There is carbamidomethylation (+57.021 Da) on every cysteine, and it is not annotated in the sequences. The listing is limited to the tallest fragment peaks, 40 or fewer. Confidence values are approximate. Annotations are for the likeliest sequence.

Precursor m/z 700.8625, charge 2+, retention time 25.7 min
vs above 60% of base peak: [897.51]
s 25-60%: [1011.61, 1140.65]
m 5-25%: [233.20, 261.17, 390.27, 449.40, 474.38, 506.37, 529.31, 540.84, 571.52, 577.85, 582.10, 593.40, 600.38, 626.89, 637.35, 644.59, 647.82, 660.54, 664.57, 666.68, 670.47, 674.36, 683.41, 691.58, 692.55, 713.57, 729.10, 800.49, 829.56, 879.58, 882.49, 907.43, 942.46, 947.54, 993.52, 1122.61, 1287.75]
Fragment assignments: 529.31 (y5), 600.38 (y6), 713.57 (y7), 800.49 (y8), 897.51 (y9), 449.40 (y9++), 1011.61 (y10), 506.37 (y10++), 1140.65 (y11), 1287.75 (y12), 644.59 (y12++), 261.17 (b2), 390.27 (b3), 879.58 (y9-H2O), 993.52 (y10-H2O), 1122.61 (y11-H2O), 670.47 (b6-H2O), 942.46 (b9-NH3), 233.20 (a2)
Top hit: LFENPSIASHASK (prob. 0.99)
Modifications: none; Share of listed intensity explained: 68%; Measured neutral mass: 1399.710 Da; Order not shown by the fragments: S9-K13

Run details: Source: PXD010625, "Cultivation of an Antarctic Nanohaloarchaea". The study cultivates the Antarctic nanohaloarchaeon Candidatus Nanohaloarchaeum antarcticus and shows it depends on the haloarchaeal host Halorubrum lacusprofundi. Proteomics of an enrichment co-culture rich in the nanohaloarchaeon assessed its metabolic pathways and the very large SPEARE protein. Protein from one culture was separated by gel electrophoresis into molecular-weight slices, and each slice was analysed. Experimental condition: run type: fraction series; organism: Candidatus Nanohaloarchaeum antarcticus with Halorubrum lacusprofundi (enrichment co-culture); material: cells (whole cell protein extract); extract: SDS-PAGE gel slice, in-gel trypsin digest; fraction: gel slice 95-175 kDa. Digestion: trypsin. The spectra were recorded on Orbitrap Fusion Lumos. Fragment tolerance: 0.5 m/z.